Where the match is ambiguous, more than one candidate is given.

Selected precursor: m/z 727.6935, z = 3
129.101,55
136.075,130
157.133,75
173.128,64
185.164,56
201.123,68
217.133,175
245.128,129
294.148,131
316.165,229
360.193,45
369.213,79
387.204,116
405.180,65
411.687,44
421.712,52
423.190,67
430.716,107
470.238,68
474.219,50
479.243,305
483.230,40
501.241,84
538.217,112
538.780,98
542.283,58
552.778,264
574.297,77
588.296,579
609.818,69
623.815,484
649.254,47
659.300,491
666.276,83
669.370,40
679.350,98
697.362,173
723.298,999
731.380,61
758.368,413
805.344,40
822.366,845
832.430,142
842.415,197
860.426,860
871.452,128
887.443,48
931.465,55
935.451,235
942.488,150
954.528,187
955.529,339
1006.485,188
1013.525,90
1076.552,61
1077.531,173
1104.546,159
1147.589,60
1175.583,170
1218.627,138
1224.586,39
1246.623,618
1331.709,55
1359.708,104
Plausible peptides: {"ESQRPVYPFAAIVGQDEM[Oxidation]K": 0.99}
Modified residues: oxidation on M18 | Formula: C96H149N25O31S | Calculated mass: 2180.0572 Da | Cleavages seen: 13 of 18 | Observed mass: 2180.059 Da
Peak labels: 129.101 = y1-H2O; 136.075 = Y immonium; 217.133 = internal-PF-CO; 245.128 = internal-PF; 294.148 = y2; 316.165 = internal-PFA; 360.193 = internal-PVY; 387.204 = internal-PFAA; 405.180 = y3-H2O; 411.687 = y7^2; 421.712 = b7-H2O^2; 423.190 = y3; 430.716 = b7^2; 470.238 = b8-H2O^2; 474.219 = y4-CH4SO; 479.243 = b8^2; 483.230 = b4-H2O; 501.241 = b4; 538.217 = y4; 552.778 = b9^2; 588.296 = b10^2; 623.815 = b11^2; 649.254 = y5-NH3; 659.300 = y6-CH4SO; 666.276 = y5; 669.370 = a6; 679.350 = b6-H2O; 697.362 = b6; 723.298 = y6; 758.368 = y7-CH4SO; 805.344 = y7-NH3; 822.366 = y7; 832.430 = a7; 842.415 = b7-H2O; 860.426 = b7; 871.452 = y8-CH4SO; 935.451 = y8; 942.488 = y9-CH4SO; 1006.485 = y9; 1013.525 = y10-CH4SO; 1076.552 = a9; 1077.531 = y10; 1104.546 = b9; 1147.589 = a10; 1175.583 = b10; 1218.627 = a11; 1224.586 = y11; 1246.623 = b11; 1331.709 = a12; 1359.708 = b12

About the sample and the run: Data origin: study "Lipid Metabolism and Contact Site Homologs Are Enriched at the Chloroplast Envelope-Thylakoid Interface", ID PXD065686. The specimen is from Lathyrus oleraceus. Experimental condition: material: chloroplast membrane fraction; extract: sucrose gradient membrane fraction, in-gel tryptic digest. Cleaved with trypsin. The data come from Orbitrap Eclipse.